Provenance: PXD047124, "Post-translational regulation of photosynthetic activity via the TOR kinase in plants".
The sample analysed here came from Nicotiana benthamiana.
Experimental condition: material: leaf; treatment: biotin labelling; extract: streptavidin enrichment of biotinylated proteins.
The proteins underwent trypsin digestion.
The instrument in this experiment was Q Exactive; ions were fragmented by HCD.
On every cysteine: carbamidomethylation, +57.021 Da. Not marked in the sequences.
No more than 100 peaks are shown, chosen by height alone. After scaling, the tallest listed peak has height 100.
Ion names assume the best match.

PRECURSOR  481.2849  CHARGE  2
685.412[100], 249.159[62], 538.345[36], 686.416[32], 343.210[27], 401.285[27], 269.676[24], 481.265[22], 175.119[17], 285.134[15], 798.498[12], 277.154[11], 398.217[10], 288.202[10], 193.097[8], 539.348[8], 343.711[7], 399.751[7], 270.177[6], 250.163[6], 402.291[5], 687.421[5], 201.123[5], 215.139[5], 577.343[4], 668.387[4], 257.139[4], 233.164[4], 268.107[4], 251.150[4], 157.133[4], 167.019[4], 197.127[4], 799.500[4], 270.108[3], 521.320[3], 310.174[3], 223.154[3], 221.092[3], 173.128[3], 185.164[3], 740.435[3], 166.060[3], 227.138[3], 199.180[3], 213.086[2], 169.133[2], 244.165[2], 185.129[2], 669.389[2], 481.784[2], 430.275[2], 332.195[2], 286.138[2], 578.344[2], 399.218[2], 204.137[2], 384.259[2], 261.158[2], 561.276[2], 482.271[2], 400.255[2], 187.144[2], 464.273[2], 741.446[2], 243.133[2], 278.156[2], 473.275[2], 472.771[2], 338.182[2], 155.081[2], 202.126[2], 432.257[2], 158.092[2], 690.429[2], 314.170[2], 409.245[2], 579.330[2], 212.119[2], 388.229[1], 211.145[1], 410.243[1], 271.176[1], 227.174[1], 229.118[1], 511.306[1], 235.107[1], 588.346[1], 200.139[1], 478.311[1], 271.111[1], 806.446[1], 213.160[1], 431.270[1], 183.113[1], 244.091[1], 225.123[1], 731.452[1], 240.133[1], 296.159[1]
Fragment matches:
  175.12 y1+ +R
  288.20 y2+ +L
  401.29 y3+ +I
  538.35 y4+ +H
  269.68 y4++
  685.41 y5+ +F
  343.21 y5++
  798.50 y6+ +I
  399.75 y6++
  277.15 b2+ +YI
  561.28 b4+ +FH
  158.09 y1-NH3+
  271.18 y2-NH3+
  384.26 y3-NH3+
  521.32 y4-NH3+
  668.39 y5-NH3+
  249.16 a2+
  472.77 prec-NH3++
  199.18 int IL-CO
  223.15 int HI-CO
  227.17 int IL
  233.16 int IF-CO
  251.15 int HI
  257.14 int FH-CO
  261.16 int IF
  285.13 int FH
  398.22 int IFH
  250.16 a2+ iso1
  270.18 y4++ iso1
  278.16 b2+ iso1
  286.14 int FH iso1
  343.71 y5++ iso1
  399.22 int IFH iso1
  400.26 y6++ iso1
  402.29 y3+ iso1
  473.28 prec-NH3++ iso1
  539.35 y4+ iso1
  669.39 y5-NH3+ iso1
  686.42 y5+ iso1
  687.42 y5+ iso2
  799.50 y6+ iso1
Ranked matches:
  YIFHILR (99%)
Theoretical neutral mass: 960.5545 Da; Precursor error: +0.8 ppm; Intensity explained: 76%; Backbone bonds with an ion: 6 of 6; Measured neutral mass: 960.555 Da; Stretches of unproven order: none